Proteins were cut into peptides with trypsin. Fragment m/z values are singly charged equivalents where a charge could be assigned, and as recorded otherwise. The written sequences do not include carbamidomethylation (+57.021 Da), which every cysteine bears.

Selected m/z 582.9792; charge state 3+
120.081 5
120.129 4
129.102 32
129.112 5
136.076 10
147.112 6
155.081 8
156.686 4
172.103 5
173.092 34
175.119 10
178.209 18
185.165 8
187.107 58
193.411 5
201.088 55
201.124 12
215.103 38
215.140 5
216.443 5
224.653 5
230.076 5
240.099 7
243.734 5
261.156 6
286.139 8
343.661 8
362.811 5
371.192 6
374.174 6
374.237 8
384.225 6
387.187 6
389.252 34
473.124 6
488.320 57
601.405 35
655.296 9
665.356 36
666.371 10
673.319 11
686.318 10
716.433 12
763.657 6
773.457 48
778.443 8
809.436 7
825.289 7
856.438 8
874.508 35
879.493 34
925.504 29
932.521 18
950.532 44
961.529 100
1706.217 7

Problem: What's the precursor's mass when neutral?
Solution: Evaluating 3 × (m/z − 1.00728) gives 1745.916 Da.

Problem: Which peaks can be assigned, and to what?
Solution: 175.12 y1; 389.25 y3; 488.32 y4; 601.41 y5; 716.43 y6; 773.46 y7; 874.51 y8; 961.53 y9; 201.09 b2; 673.32 b7; 173.09 a2; 201.12 internal LS; 215.14 internal TL; 286.14 internal EVG; 387.19 internal TGDI

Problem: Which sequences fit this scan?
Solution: AEVGSQTLSTGDIVITR
Est. probability: 0.99

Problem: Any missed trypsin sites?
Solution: None.

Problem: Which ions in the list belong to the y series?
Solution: y1, y3, y4, y5, y6, y7, y8 and y9.

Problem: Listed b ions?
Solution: b2 and b7.